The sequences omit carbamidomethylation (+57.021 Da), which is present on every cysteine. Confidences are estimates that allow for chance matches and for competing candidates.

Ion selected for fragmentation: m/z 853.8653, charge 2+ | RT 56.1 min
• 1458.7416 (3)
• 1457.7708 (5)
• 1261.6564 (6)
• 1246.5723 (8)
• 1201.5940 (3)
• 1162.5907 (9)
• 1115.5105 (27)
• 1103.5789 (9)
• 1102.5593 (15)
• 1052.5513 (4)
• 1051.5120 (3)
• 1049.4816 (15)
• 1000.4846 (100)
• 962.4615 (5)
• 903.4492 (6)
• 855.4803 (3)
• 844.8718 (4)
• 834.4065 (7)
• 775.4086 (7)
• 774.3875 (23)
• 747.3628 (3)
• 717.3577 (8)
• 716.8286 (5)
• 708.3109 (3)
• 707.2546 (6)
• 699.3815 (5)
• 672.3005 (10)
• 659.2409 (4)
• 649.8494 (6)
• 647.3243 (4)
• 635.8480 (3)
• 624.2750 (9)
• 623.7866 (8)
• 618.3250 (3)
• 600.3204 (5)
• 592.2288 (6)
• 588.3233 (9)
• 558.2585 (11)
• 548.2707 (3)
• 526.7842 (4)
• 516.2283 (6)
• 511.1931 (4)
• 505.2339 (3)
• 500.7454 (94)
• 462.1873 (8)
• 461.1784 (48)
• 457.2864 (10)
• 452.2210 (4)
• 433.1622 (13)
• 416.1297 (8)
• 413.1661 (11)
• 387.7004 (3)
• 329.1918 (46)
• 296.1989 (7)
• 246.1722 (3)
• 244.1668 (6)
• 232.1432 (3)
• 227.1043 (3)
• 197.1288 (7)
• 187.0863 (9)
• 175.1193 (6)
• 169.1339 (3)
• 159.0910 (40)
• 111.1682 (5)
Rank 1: (pyro)-EYWMDPEGEMKPGR
Match confidence: 75%
Next best: something unlisted (25%)
Observed mass: 1705.716 Da
Explained peaks: 159.0910 -> Imm-W, 175.1193 -> y1, 227.1043 -> int(PE), 232.1432 -> y2, 329.1918 -> y3, 387.7004 -> y7^2, 413.1661 -> int(PEGE), 452.2210 -> y8^2, 457.2864 -> y4, 461.1784 -> b3, 500.7454 -> y9^2, 558.2585 -> y10^2, 588.3233 -> y5, 592.2288 -> b4, 623.7866 -> y11^2, 672.3005 -> int(PEGEMK), 707.2546 -> b5, 708.3109 -> y12-NH3^2, 716.8286 -> y12^2, 717.3577 -> y6, 774.3875 -> y7, 844.8718 -> p-H2O^2, 903.4492 -> y8, 1000.4846 -> y9, 1115.5105 -> y10, 1246.5723 -> y11

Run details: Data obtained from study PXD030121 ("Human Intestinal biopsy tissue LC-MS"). Organism of origin: Homo sapiens. Protease for the digest: trypsin. The instrument was Orbitrap Exploris 480, and the fragmentation method was HCD.